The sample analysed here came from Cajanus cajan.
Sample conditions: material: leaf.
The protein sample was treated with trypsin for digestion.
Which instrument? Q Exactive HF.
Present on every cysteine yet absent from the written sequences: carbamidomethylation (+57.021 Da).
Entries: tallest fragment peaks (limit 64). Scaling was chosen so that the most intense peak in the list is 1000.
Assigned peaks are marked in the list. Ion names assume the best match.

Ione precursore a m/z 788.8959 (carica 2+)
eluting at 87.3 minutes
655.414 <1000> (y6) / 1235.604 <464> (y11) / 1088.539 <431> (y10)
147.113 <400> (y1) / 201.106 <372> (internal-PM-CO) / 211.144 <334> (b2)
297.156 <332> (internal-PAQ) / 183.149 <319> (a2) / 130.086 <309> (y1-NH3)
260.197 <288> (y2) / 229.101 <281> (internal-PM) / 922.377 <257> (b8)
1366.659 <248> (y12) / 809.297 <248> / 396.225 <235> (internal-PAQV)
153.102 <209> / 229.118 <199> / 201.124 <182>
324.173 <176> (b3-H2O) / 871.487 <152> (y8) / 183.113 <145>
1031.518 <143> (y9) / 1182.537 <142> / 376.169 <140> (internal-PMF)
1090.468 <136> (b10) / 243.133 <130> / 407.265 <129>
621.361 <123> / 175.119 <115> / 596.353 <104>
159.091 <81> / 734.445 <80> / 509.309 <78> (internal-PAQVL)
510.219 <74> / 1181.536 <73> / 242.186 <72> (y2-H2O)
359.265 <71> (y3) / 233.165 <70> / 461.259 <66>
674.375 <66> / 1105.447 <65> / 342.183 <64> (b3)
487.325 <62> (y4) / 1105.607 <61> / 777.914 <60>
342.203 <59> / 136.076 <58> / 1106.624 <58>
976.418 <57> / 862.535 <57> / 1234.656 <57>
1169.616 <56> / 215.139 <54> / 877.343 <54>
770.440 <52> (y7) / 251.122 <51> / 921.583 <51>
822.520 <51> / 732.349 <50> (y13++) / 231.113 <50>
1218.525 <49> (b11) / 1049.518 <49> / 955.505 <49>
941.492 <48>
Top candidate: LPMFGCTDPAQVLK
ID confidence: almost certain, 99%
Other candidates: none close
Modified residues: only the fixed ones | Elemental formula: C70H113N17O20S2 | Monoisotopic mass: 1575.7789 Da | Precursor error: -1.1 ppm | Intensity explained: 67% | Bonds covered: 12 of 13 | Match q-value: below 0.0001 | Protein match: Ribulose bisphosphate carboxylase small subunit, chloroplastic (RBCS, A0A151SXE5) | Position in protein: 121-134 | Organism: Cajanus cajan | Neutral mass: 1575.777 Da
Probably co-isolated: LDLEENKIVDFIK [z=2] - b2 229.118, b3 342.203, y3 407.265, y5 621.361, y6 734.445, y7 862.535, b8 955.505